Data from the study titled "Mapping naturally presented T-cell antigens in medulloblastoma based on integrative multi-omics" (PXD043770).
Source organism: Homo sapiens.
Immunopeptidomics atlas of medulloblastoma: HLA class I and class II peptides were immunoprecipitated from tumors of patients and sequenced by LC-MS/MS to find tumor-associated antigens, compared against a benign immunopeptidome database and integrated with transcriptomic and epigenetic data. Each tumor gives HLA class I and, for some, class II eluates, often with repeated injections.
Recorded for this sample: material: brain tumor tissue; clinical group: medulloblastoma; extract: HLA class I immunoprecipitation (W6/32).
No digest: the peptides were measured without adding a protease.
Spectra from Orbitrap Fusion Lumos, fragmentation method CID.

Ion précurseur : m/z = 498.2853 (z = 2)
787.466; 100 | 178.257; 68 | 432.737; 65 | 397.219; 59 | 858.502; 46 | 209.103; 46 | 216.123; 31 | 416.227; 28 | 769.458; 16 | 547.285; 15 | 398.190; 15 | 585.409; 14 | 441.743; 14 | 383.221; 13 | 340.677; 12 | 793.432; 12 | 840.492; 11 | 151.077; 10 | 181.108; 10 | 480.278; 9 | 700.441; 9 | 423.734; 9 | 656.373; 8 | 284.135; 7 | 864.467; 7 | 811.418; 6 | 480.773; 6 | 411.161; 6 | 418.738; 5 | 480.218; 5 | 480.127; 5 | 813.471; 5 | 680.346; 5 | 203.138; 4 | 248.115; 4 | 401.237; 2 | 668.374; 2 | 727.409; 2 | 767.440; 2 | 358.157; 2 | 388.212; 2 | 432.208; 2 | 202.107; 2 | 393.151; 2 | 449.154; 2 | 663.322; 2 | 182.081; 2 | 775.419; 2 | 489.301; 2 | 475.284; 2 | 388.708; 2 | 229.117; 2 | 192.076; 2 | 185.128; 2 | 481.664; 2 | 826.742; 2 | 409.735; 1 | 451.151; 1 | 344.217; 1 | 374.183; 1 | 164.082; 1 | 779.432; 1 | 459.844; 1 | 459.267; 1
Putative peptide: HASDRIIAL
Probability: 99%
Other possibilities: n/a
Modifications: none
Chemical formula: C43H74N14O13
Intensity explained: 60%
Bonds covered: 7 of 8
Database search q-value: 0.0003
Organism: Homo sapiens
Order taken from the database: S3-D4
Interpreted peaks: 203.138 -> y2 | 585.409 -> y5 | 787.466 -> y7 | 858.502 -> y8 | 209.103 -> b2 | 411.161 -> b4 | 284.135 -> b5(2+) | 680.346 -> b6 | 340.677 -> b6(2+) | 793.432 -> b7 | 397.219 -> b7(2+) | 864.467 -> b8 | 432.737 -> b8(2+) | 185.128 -> y2-H2O | 769.458 -> y7-H2O | 840.492 -> y8-H2O | 393.151 -> b4-H2O | 663.322 -> b6-NH3 | 775.419 -> b7-H2O | 388.212 -> b7-H2O(2+) | 388.708 -> b7-NH3(2+) | 423.734 -> b8-H2O(2+) | 181.108 -> a2